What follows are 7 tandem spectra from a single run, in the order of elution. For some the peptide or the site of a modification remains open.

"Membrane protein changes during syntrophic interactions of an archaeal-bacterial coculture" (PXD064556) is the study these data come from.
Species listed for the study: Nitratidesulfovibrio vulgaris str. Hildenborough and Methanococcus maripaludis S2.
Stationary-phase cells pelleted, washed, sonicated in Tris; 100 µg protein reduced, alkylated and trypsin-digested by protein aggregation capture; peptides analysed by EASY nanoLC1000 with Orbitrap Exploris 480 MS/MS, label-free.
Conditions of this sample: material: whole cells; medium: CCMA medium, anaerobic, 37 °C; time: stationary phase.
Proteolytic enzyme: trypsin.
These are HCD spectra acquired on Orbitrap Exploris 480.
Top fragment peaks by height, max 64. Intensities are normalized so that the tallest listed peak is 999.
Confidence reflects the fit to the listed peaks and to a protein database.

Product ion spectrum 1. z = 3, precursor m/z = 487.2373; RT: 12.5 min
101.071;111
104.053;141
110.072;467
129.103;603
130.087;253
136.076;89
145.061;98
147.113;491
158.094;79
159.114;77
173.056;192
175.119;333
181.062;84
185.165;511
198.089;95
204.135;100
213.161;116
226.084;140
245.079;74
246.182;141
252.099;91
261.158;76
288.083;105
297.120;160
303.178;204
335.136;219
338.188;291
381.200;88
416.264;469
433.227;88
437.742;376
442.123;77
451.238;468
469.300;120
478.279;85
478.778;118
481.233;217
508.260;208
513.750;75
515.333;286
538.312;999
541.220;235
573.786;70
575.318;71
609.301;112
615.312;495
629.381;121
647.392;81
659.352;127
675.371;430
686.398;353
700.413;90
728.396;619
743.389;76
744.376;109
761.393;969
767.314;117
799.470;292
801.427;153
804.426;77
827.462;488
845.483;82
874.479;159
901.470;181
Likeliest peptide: QNAMNPEHPH(+15.99)IR [toss-up]; else QNAMNPEHP(+15.99)HIR [long shot]
The fragments leave the site open.
Peaks accounted for under the best match:
101.071;111 = a1
104.053;141 = immonium M
110.072;467 = immonium H
129.103;603 = unknown
130.087;253 = unknown
136.076;89 = unknown
145.061;98 = unknown
147.113;491 = unknown
158.094;79 = y1-NH3
159.114;77 = unknown
173.056;192 = unknown
175.119;333 = y1
181.062;84 = unknown
185.165;511 = unknown
198.089;95 = unknown
204.135;100 = unknown
213.161;116 = unknown
226.084;140 = b2-NH3
245.079;74 = unknown
246.182;141 = unknown
252.099;91 = unknown
261.158;76 = unknown
288.083;105 = unknown
297.120;160 = b3-NH3
303.178;204 = unknown
335.136;219 = unknown
338.188;291 = y5++
381.200;88 = unknown
416.264;469 = unknown
433.227;88 = unknown
437.742;376 = unknown
442.123;77 = unknown
451.238;468 = y7++
469.300;120 = unknown
478.279;85 = unknown
478.778;118 = unknown
481.233;217 = p-H2O+++
508.260;208 = y8++
513.750;75 = unknown
515.333;286 = unknown
538.312;999 = y4
541.220;235 = b5-H2O
573.786;70 = y9++
575.318;71 = unknown
609.301;112 = y10++
615.312;495 = unknown
629.381;121 = unknown
647.392;81 = unknown
659.352;127 = unknown
675.371;430 = y5
686.398;353 = unknown
700.413;90 = unknown
728.396;619 = unknown
743.389;76 = unknown
744.376;109 = unknown
761.393;969 = unknown
767.314;117 = b7-H2O
799.470;292 = unknown
801.427;153 = unknown
804.426;77 = y6
827.462;488 = unknown
845.483;82 = unknown
874.479;159 = unknown
901.470;181 = y7

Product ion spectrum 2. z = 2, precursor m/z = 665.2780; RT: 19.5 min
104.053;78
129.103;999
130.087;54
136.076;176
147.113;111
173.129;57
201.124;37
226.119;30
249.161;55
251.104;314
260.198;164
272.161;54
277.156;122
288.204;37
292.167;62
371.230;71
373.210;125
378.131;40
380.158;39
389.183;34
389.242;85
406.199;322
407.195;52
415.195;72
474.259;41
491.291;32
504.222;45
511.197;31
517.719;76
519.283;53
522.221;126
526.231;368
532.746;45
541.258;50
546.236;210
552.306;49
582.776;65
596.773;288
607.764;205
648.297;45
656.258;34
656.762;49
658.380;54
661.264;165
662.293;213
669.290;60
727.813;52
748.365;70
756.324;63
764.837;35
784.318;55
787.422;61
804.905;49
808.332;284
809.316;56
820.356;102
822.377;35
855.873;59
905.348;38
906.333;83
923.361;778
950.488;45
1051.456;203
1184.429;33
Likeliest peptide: DYKDFDMNGN(-17.03)K [toss-up]; else DYKDFDMN(-17.03)GNK [long shot]
The fragments leave the site open.
Peaks accounted for under the best match:
104.053;78 = immonium M
129.103;999 = y1-H2O
130.087;54 = y1-NH3
136.076;176 = immonium Y
147.113;111 = y1
173.129;57 = unknown
201.124;37 = unknown
226.119;30 = y2-H2O
249.161;55 = unknown
251.104;314 = a2
260.198;164 = unknown
272.161;54 = unknown
277.156;122 = unknown
288.204;37 = unknown
292.167;62 = internal-YK
371.230;71 = unknown
373.210;125 = unknown
378.131;40 = internal-DFD
380.158;39 = unknown
389.183;34 = b3-H2O
389.242;85 = unknown
406.199;322 = unknown
407.195;52 = b3
415.195;72 = y4
474.259;41 = unknown
491.291;32 = unknown
504.222;45 = unknown
511.197;31 = unknown
517.719;76 = y9-NH3++
519.283;53 = unknown
522.221;126 = b4
526.231;368 = y9++
532.746;45 = unknown
541.258;50 = unknown
546.236;210 = y5
552.306;49 = unknown
582.776;65 = unknown
596.773;288 = unknown
607.764;205 = y10++
648.297;45 = unknown
656.258;34 = unknown
656.762;49 = p-NH3++
658.380;54 = unknown
661.264;165 = y6
662.293;213 = unknown
669.290;60 = b5
727.813;52 = unknown
748.365;70 = unknown
756.324;63 = a6
764.837;35 = unknown
784.318;55 = b6
787.422;61 = unknown
804.905;49 = unknown
808.332;284 = y7
809.316;56 = unknown
820.356;102 = unknown
822.377;35 = unknown
855.873;59 = unknown
905.348;38 = y8-H2O
906.333;83 = y8-NH3
923.361;778 = y8
950.488;45 = unknown
1051.456;203 = y9
1184.429;33 = unknown

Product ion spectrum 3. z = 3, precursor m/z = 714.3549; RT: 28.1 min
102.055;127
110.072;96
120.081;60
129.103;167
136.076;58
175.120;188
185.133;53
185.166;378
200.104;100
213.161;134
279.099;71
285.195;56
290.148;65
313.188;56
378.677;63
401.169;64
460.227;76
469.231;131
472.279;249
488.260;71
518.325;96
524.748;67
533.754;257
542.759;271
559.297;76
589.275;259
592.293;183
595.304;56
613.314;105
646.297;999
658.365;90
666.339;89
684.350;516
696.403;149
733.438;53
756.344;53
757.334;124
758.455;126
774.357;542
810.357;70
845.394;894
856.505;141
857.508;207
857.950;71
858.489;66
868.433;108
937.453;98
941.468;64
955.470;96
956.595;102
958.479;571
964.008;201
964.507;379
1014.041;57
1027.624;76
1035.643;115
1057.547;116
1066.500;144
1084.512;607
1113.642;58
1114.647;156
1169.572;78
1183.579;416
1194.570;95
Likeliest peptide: GGLHTFAPSSEVIAQGPW(+15.99)DR [likely]; else GGLHTFAPSSEVIAQGP(+15.99)WDR [long shot]
The fragments leave the site open.
Peaks accounted for under the best match:
102.055;127 = immonium E
110.072;96 = immonium H
120.081;60 = immonium F
129.103;167 = unknown
136.076;58 = unknown
175.120;188 = y1
185.133;53 = unknown
185.166;378 = internal-VI-CO
200.104;100 = internal-AQ
213.161;134 = internal-VI
279.099;71 = unknown
285.195;56 = unknown
290.148;65 = y2
313.188;56 = internal-IAQ
378.677;63 = y6-H2O++
401.169;64 = internal-PSSE
460.227;76 = unknown
469.231;131 = b10-H2O++
472.279;249 = unknown
488.260;71 = unknown
518.325;96 = unknown
524.748;67 = unknown
533.754;257 = b11-H2O++
542.759;271 = b11++
559.297;76 = unknown
589.275;259 = y4
592.293;183 = b12++
595.304;56 = b6-H2O
613.314;105 = b6
646.297;999 = y5
658.365;90 = unknown
666.339;89 = b7-H2O
684.350;516 = b7
696.403;149 = unknown
733.438;53 = unknown
756.344;53 = y6-H2O
757.334;124 = y6-NH3
758.455;126 = unknown
774.357;542 = y6
810.357;70 = unknown
845.394;894 = y7
856.505;141 = unknown
857.508;207 = unknown
857.950;71 = unknown
858.489;66 = unknown
868.433;108 = b9
937.453;98 = b10-H2O
941.468;64 = unknown
955.470;96 = b10
956.595;102 = unknown
958.479;571 = y8
964.008;201 = unknown
964.507;379 = unknown
1014.041;57 = unknown
1027.624;76 = unknown
1035.643;115 = unknown
1057.547;116 = y9
1066.500;144 = b11-H2O
1084.512;607 = b11
1113.642;58 = unknown
1114.647;156 = unknown
1169.572;78 = y10-NH3
1183.579;416 = b12
1194.570;95 = unknown

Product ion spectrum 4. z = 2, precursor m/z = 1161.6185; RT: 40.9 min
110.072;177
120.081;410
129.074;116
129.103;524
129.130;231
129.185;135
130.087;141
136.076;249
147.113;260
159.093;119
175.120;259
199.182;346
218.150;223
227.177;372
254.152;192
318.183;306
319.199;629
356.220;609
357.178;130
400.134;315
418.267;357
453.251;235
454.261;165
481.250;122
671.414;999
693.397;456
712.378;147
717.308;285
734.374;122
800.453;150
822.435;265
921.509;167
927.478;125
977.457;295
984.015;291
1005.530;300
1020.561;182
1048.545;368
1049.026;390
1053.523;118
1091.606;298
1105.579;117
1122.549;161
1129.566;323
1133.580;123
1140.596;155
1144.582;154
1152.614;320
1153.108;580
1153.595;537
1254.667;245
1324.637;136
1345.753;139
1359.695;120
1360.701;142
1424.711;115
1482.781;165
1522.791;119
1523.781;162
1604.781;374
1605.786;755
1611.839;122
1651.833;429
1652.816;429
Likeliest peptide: unidentified

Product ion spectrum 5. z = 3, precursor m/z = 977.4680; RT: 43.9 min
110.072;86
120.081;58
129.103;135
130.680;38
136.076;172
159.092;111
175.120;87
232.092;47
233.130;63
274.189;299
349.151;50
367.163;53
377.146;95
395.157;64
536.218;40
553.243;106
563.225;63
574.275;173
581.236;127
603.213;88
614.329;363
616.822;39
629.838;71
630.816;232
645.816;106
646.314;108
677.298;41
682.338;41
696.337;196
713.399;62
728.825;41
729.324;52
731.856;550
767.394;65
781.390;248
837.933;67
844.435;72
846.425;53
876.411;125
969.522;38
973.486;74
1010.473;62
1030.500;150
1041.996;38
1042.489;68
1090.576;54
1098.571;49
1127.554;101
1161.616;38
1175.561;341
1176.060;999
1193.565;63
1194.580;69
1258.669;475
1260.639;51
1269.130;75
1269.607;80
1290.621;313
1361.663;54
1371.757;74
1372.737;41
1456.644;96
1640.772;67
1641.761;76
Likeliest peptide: SGSYWPGIESGVVDIAPYGEMVPQDVR and a sodium ion in place of a proton (+21.982 Da), position not fixed by the fragments [very likely]
Peaks accounted for:
110.072;86 = unknown
120.081;58 = unknown
129.103;135 = unknown
130.680;38 = unknown
136.076;172 = immonium Y
159.092;111 = immonium W
175.120;87 = y1
232.092;47 = b3
233.130;63 = unknown
274.189;299 = y2
349.151;50 = unknown
367.163;53 = a4
377.146;95 = b4-H2O
395.157;64 = b4
536.218;40 = unknown
553.243;106 = a5
563.225;63 = b5-H2O
574.275;173 = unknown
581.236;127 = b5
603.213;88 = unknown
614.329;363 = y5
616.822;39 = unknown
629.838;71 = unknown
630.816;232 = unknown
645.816;106 = y11++
646.314;108 = y11++ isotope
677.298;41 = internal-PYGEMV
682.338;41 = unknown
696.337;196 = unknown
713.399;62 = y6
728.825;41 = unknown
729.324;52 = unknown
731.856;550 = unknown
767.394;65 = unknown
781.390;248 = unknown
837.933;67 = unknown
844.435;72 = y7
846.425;53 = unknown
876.411;125 = unknown
969.522;38 = unknown
973.486;74 = y8
1010.473;62 = unknown
1030.500;150 = y9
1041.996;38 = y19++
1042.489;68 = y19++ isotope
1090.576;54 = unknown
1098.571;49 = unknown
1127.554;101 = unknown
1161.616;38 = unknown
1175.561;341 = y22++
1176.060;999 = unknown
1193.565;63 = y10
1194.580;69 = unknown
1258.669;475 = unknown
1260.639;51 = unknown
1269.130;75 = unknown
1269.607;80 = unknown
1290.621;313 = y11
1361.663;54 = y12
1371.757;74 = unknown
1372.737;41 = unknown
1456.644;96 = b14
1640.772;67 = b16
1641.761;76 = b16 isotope

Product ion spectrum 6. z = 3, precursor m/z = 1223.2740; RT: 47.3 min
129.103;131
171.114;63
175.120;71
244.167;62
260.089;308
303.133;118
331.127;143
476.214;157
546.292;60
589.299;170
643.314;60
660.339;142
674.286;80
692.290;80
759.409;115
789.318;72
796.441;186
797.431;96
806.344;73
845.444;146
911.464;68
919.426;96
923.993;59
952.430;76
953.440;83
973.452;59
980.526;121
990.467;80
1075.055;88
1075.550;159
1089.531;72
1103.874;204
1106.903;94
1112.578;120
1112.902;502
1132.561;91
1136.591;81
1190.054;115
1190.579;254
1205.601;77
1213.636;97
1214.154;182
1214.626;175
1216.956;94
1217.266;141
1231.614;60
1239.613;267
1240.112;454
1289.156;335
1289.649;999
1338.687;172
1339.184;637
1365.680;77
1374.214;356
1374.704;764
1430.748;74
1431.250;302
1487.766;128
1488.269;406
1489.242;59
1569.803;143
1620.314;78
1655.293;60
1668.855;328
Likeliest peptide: SDGAPTYNLAVVVDDATMGVTHVLRGDDHLSNTPK with an M+2 precursor [very likely]
Peaks accounted for:
129.103;131 = y1-H2O
171.114;63 = unknown
175.120;71 = unknown
244.167;62 = y2
260.089;308 = b3
303.133;118 = a4
331.127;143 = b4
476.214;157 = unknown
546.292;60 = y5
589.299;170 = unknown
643.314;60 = unknown
660.339;142 = internal-PTYNLA
674.286;80 = b7-H2O
692.290;80 = b7
759.409;115 = unknown
789.318;72 = b8-NH3
796.441;186 = y7
797.431;96 = unknown
806.344;73 = b8
845.444;146 = y15++
911.464;68 = y8
919.426;96 = b9
923.993;59 = unknown
952.430;76 = unknown
953.440;83 = unknown
973.452;59 = b10-NH3
980.526;121 = unknown
990.467;80 = b10
1075.055;88 = y20++
1075.550;159 = y20++ isotope
1089.531;72 = b11
1103.874;204 = unknown
1106.903;94 = unknown
1112.578;120 = unknown
1112.902;502 = unknown
1132.561;91 = y21++
1136.591;81 = unknown
1190.054;115 = unknown
1190.579;254 = unknown
1205.601;77 = b24-NH3++
1213.636;97 = unknown
1214.154;182 = unknown
1214.626;175 = unknown
1216.956;94 = p-NH3+++
1217.266;141 = unknown
1231.614;60 = unknown
1239.613;267 = y11
1240.112;454 = unknown
1289.156;335 = y24++
1289.649;999 = y24++ isotope
1338.687;172 = y25++
1339.184;637 = y25++ isotope
1365.680;77 = y26-NH3++
1374.214;356 = y26++
1374.704;764 = y26++ isotope
1430.748;74 = y27++
1431.250;302 = y27++ isotope
1487.766;128 = y28++
1488.269;406 = y28++ isotope
1489.242;59 = unknown
1569.803;143 = unknown
1620.314;78 = unknown
1655.293;60 = unknown
1668.855;328 = unknown

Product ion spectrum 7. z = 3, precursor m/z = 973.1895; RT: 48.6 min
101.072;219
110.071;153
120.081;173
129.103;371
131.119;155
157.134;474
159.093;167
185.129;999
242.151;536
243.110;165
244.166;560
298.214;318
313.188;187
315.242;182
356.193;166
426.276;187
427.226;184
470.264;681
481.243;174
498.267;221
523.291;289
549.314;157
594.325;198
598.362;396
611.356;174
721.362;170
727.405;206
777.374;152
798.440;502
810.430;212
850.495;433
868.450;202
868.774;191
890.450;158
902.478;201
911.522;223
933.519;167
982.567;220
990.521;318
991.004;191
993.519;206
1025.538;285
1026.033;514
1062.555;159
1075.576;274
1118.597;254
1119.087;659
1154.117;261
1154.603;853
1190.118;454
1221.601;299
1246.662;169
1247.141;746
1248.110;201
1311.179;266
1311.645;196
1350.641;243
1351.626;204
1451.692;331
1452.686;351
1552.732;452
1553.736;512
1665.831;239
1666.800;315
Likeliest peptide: LAVLHEQRDDLAWAVHELVGDFVAGR with an M+1 precursor [toss-up]
Peaks accounted for:
101.072;219 = immonium Q
110.071;153 = immonium H
120.081;173 = immonium F
129.103;371 = unknown
131.119;155 = unknown
157.134;474 = a2
159.093;167 = immonium W
185.129;999 = b2
242.151;536 = unknown
243.110;165 = unknown
244.166;560 = unknown
298.214;318 = unknown
313.188;187 = unknown
315.242;182 = unknown
356.193;166 = unknown
426.276;187 = unknown
427.226;184 = unknown
470.264;681 = unknown
481.243;174 = unknown
498.267;221 = unknown
523.291;289 = unknown
549.314;157 = y5
594.325;198 = unknown
598.362;396 = unknown
611.356;174 = unknown
721.362;170 = y7
727.405;206 = unknown
777.374;152 = unknown
798.440;502 = unknown
810.430;212 = unknown
850.495;433 = unknown
868.450;202 = unknown
868.774;191 = unknown
890.450;158 = unknown
902.478;201 = unknown
911.522;223 = unknown
933.519;167 = y9
982.567;220 = unknown
990.521;318 = unknown
991.004;191 = unknown
993.519;206 = unknown
1025.538;285 = unknown
1026.033;514 = unknown
1062.555;159 = b9
1075.576;274 = unknown
1118.597;254 = b20-NH3++
1119.087;659 = unknown
1154.117;261 = unknown
1154.603;853 = unknown
1190.118;454 = unknown
1221.601;299 = unknown
1246.662;169 = unknown
1247.141;746 = unknown
1248.110;201 = unknown
1311.179;266 = unknown
1311.645;196 = unknown
1350.641;243 = unknown
1351.626;204 = unknown
1451.692;331 = unknown
1452.686;351 = unknown
1552.732;452 = unknown
1553.736;512 = unknown
1665.831;239 = unknown
1666.800;315 = unknown